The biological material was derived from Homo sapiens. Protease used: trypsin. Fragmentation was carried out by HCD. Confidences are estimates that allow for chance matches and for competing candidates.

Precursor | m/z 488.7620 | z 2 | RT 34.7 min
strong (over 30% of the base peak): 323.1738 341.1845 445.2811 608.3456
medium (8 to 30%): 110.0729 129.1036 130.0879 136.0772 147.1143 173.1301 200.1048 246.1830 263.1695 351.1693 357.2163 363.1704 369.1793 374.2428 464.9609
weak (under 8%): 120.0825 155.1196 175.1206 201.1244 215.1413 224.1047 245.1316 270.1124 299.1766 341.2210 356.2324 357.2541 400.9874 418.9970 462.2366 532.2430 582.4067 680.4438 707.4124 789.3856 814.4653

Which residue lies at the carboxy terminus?
It is lysine (K).

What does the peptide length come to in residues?
Number of residues: 9.

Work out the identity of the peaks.
147.1143 y1 +K, 246.1830 y2 +V, 374.2428 y3 +Q, 445.2811 y4 +A, 608.3456 y5 +Y, 707.4124 y6 +V, 270.1124 b3 +(-17.03)-QGT, 369.1793 b4 +V, 532.2430 b5 +Y, 129.1036 y1-H2O, 130.0879 y1-NH3, 356.2324 y3-H2O, 357.2163 y3-NH3, 351.1693 b4-H2O, 341.1845 a4, 173.1301 int(TV-CO), 200.1048 int(AQ), 201.1244 int(TV), 363.1704 int(YAQ), 462.2366 int(VYAQ), 136.0772 imm(Y)

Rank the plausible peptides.
1. (-17.03)-QGTVYAQVK, firm

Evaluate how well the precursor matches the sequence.
We calculate m/z 488.7585, so the error is +7.1 ppm.

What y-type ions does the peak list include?
y1, y2, y3, y4, y5 and y6.